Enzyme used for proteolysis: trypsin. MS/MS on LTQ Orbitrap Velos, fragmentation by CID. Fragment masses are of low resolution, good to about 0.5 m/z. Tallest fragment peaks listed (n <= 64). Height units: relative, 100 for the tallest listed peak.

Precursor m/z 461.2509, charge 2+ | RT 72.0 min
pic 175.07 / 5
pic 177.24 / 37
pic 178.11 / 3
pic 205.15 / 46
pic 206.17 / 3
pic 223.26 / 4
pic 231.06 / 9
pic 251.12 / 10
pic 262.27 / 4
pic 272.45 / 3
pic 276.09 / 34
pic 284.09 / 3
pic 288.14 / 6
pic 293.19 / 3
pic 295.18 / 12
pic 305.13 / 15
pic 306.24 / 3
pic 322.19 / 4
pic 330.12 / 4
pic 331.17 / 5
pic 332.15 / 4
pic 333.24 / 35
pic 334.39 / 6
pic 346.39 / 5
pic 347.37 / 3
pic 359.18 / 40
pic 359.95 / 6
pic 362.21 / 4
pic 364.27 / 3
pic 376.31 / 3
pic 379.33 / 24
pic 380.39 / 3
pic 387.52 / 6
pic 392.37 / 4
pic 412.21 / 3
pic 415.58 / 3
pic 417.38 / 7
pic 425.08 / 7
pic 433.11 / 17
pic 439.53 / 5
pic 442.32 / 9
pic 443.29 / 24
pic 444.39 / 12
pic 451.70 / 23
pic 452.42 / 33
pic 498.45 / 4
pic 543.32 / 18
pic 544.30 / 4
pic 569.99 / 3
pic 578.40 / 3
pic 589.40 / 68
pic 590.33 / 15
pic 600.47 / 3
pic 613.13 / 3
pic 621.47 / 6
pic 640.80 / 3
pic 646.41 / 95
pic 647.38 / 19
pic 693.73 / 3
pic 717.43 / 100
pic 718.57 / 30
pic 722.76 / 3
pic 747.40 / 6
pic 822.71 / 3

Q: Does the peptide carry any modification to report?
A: No modification to report.

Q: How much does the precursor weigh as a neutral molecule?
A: Using (m/z − 1.00728) × 2, the mass is 920.487 Da.

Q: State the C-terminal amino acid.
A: The residue is arginine (R).

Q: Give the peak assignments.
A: 175.07 is y1+; 177.24 is a2+; 205.15 is b2+; 276.09 is b3+; 295.18 is y5++; 305.13 is y2-NH3+ or a4+; 322.19 is y2+; 333.24 is b4+; 359.18 is y7++; 362.21 is y3-NH3+; 379.33 is y3+; 380.39 is y3+ isotope; 412.21 is b5-H2O+; 433.11 is y8++; 452.42 is prec-H2O++; 543.32 is b6+; 544.30 is b6+ isotope; 589.40 is y5+; 590.33 is y5+ isotope; 600.47 is b7+; 646.41 is y6+; 647.38 is y6+ isotope; 717.43 is y7+; 718.57 is y7+ isotope; 747.40 is b8+

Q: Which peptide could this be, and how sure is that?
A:
#1 GFAGPLGFR	almost certain, 99%

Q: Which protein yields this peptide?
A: Porin (MXAN_5855, Q1D031), residues 184 to 192.